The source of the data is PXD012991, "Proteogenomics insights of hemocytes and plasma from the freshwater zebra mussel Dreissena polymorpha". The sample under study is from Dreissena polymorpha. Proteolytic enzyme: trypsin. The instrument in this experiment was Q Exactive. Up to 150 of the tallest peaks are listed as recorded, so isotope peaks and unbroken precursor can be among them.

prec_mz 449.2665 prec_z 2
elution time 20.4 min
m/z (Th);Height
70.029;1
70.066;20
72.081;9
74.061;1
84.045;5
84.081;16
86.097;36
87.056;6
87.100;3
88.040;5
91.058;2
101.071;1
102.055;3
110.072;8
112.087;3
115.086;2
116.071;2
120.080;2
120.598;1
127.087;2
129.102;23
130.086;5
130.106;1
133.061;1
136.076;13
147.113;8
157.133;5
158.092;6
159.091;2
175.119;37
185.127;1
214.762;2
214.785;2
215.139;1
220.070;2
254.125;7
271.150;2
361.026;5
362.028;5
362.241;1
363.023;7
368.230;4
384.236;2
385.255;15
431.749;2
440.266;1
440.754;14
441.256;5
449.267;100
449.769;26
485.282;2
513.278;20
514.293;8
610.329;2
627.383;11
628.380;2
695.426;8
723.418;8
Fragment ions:
175.12 y1+ +R
385.26 y3+ +PI
514.29 y4+ +E
627.38 y5+ +L
271.15 b2+ +NR
384.24 b3+ +L
513.28 b4+ +E
610.33 b5+ +P
723.42 b6+ +I
158.09 y1-NH3+
368.23 y3-NH3+
254.13 b2-NH3+
87.06 a1+
485.28 a4+
440.27 p-H2O++
440.75 p-NH3++
449.27 p++
70.07 P immonium
84.05 E-H2O immonium
86.10 L/I immonium
102.06 E immonium
112.09 R-NH3 immonium
87.10 L/I immonium 13C
441.26 p-NH3++ 13C
449.77 p++ 13C
First choice: NRLEPIR
Match probability: 99%
Modifications: none
Theoretical neutral mass: 896.5192 Da
Share of listed intensity explained: 70%
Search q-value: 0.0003
Taxon: Dreissena polymorpha
Measured neutral mass: 896.518 Da
Residues whose order the peaks leave open: N1-R2